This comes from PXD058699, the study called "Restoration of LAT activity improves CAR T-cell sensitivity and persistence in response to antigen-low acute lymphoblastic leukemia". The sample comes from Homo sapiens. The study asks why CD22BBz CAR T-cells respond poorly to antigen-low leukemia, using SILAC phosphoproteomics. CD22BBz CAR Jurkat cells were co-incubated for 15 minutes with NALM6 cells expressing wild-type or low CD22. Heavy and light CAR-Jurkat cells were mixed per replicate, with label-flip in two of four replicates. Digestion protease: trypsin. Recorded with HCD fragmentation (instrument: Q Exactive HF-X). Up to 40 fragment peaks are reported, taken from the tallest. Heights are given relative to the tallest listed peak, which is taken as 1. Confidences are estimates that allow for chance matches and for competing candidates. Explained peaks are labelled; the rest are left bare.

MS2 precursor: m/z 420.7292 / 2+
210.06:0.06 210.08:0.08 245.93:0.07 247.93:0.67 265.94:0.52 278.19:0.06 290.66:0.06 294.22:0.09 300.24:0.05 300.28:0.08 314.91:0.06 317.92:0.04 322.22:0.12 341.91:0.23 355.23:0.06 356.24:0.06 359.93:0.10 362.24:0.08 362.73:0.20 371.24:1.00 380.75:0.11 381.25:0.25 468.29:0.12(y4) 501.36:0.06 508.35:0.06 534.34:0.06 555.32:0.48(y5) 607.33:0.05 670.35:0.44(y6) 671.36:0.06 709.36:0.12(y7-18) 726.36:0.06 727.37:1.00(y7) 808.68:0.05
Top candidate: LGDSSLSR[Label:13C(6)], secure, 99%
Modifications: a heavy SILAC label on R8
Formula: C27[13C]6H59N11O14
Calculated mass: 839.4444 Da
Precursor error: -0.7 ppm
Backbone bonds with an ion: 4 of 7
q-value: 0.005
Taxon: Homo sapiens
Residues whose order the peaks leave open: S5-R8